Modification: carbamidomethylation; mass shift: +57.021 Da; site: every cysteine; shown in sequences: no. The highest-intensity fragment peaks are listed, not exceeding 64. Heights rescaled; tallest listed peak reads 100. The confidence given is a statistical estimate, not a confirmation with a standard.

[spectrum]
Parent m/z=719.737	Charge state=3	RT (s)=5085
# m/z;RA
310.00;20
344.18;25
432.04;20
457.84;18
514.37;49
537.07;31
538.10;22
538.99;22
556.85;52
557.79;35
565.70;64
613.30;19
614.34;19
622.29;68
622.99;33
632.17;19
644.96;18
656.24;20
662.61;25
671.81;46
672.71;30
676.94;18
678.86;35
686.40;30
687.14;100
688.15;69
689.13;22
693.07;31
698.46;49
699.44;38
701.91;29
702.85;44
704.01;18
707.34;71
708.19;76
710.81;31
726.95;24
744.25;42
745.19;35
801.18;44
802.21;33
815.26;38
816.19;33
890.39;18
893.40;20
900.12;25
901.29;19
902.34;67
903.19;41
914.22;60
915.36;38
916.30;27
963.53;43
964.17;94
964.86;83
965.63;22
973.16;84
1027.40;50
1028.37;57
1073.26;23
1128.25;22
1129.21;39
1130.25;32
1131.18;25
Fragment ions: 432.04 is y4+, 687.14 is y7+ +PSA, 344.18 is y7++, 801.18 is y8+ +N, 902.34 is y9+ +T, 1073.26 is y11+ +GN, 537.07 is y11++, 565.70 is y12++ +G, 622.29 is y13++ +L, 671.81 is y14++ +V, 707.34 is y15++ +A, 973.16 is y20++, 744.25 is b7+, 815.26 is b8+ +A, 457.84 is b9++ +V, 1027.40 is b10+ +L, 678.86 is b14++, 662.61 is y14-H2O++, 726.95 is b15-H2O++, 613.30 is y13-H2O++ or b6-H2O+, 903.19 is y9+ isotope
Best match: IVAAYLLAVLGGNTNPSAGDLK
Confidence: 0.90
PTMs: none | Formula: C97H161N25O30 | Theoretical neutral mass: 2156.1841 Da | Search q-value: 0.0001 | Neutral mass: 2156.189 Da | Order taken from the database: I1-V2, A3-L7, G12-N13, P16-A18, G19-K22

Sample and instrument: Proteins were digested with trypsin. Tandem mass spectra were obtained by CID. Fragment tolerance: 0.5 m/z.